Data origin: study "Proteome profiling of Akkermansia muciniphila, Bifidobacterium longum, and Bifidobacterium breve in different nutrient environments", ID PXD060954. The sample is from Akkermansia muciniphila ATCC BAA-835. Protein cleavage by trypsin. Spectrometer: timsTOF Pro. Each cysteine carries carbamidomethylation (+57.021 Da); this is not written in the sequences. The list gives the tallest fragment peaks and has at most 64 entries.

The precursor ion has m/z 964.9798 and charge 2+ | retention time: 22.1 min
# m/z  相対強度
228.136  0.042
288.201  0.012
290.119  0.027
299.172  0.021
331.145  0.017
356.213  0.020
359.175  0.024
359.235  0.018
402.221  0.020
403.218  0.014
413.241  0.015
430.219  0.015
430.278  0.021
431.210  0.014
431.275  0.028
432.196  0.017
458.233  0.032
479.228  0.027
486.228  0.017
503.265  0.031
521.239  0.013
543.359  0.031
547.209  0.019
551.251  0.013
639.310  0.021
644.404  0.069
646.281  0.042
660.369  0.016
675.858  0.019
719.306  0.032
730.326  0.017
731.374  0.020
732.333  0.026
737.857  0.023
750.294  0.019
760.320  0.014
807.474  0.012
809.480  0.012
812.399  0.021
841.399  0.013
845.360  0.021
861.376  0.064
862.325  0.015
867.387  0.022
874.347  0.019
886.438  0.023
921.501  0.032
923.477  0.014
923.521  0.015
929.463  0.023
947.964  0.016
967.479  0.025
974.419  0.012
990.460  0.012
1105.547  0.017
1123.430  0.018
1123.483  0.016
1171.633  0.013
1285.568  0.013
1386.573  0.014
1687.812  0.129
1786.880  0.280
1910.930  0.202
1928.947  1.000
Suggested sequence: AAVGMTDNTFNYTLAALR (0.99)
Chemical formula: C84H133N23O27S; Bond coverage: 15 of 17; From protein: Alpha-glucan phosphorylase (Amuc_0235, B2UMC9); Protein positions: 247-264; Species: Akkermansia muciniphila; Neutral mass: 1927.945 Da
Assigned peaks:
* 288.201 = y2
* 359.235 = y3
* 430.278 = y4
* 543.359 = y5
* 644.404 = y6
* 807.474 = y7
* 921.501 = y8
* 1687.812 = y15
* 1786.880 = y16
* 929.463 = y17^2
* 299.172 = b4
* 430.219 = b5
* 646.281 = b7
* 760.320 = b8
* 861.376 = b9
* 1285.568 = b12
* 1386.573 = b13
* 732.333 = a8
* 1928.947 = parent
* 228.136 = internal AVG
* 290.119 = internal GMT
* 359.175 = internal AVGM